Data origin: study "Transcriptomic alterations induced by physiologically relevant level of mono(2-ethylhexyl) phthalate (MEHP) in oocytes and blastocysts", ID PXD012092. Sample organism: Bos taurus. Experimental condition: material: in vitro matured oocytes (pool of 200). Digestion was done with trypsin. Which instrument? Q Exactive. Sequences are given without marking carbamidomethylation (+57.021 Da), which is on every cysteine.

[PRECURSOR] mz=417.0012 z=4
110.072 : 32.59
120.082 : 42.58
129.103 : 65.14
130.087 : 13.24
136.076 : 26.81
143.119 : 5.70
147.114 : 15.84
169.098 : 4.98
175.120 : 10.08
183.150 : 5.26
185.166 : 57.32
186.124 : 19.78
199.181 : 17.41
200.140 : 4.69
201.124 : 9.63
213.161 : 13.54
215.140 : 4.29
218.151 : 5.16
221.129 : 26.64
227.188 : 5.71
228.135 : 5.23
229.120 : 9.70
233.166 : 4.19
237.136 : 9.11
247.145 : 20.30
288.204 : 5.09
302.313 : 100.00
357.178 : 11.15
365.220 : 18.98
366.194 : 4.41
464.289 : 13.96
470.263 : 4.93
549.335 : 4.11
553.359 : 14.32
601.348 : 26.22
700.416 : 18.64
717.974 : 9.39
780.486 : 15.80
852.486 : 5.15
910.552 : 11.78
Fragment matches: 147.114 (y1); 218.151 (y2); 365.220 (y3); 464.289 (y4); 601.348 (y5); 700.416 (y6); 910.552 (y8); 213.161 (b2); 852.486 (b8); 129.103 (y1-H2O); 130.087 (y1-NH3); 200.140 (y2-H2O); 201.124 (y2-NH3); 185.166 (a2); 186.124 (internal GK); 237.136 (internal VH); 247.145 (internal VF); 110.072 (imm. H); 120.082 (imm. F)
Peptide matches:
* VLLGKDEPLVHVFAK [confident, 99%]
Backbone bonds with an ion: 9 of 14
From protein: Proteasome assembly chaperone 3 (PSMG3, Q2NKS3)
Position in protein: 66-80
Taxon: Bos taurus
Precursor neutral mass: 1663.976 Da
Residues the ladder does not order: V1-L2, L3-E7